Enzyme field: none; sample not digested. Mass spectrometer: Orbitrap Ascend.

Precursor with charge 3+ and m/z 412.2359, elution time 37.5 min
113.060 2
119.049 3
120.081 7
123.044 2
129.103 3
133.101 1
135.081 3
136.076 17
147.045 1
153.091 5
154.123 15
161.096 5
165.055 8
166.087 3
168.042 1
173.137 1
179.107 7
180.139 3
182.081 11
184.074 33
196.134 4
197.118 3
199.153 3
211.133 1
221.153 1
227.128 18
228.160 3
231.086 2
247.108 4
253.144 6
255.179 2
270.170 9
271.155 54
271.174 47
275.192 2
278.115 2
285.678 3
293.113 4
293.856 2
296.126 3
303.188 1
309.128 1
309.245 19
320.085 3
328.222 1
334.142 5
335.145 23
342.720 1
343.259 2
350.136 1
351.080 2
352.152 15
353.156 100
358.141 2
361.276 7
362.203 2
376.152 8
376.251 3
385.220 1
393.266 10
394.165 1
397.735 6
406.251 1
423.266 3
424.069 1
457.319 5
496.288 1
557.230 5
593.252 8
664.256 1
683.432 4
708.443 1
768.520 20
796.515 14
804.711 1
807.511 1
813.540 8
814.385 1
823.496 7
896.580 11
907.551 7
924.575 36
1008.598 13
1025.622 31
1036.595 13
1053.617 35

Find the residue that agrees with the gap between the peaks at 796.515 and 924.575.
A difference of 128.060 is observed; it matches glutamine (Q), residue mass 128.059.

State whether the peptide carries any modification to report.
No reportable modification.

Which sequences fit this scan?
RKRELIQEY, probability 99%

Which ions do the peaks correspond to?
ion	m/z
imm(Y)	136.076
y1	182.081
b3(2+)	221.153
b4(2+)	285.678
y2-18	293.113
b5	683.432
a6	768.520
b6	796.515
a7	896.580
b7-17	907.551
b7	924.575
a8	1025.622
b8-17	1036.595
b8	1053.617

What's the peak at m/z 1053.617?
m/z: 1053.617 | Ion: b8 | Description: the first 8 residues (RKRELIQE), charge 1+

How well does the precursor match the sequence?
A theoretical m/z of 412.2349 puts the error at +2.3 ppm.

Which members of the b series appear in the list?
b3, b4, b5, b6, b7 and b8.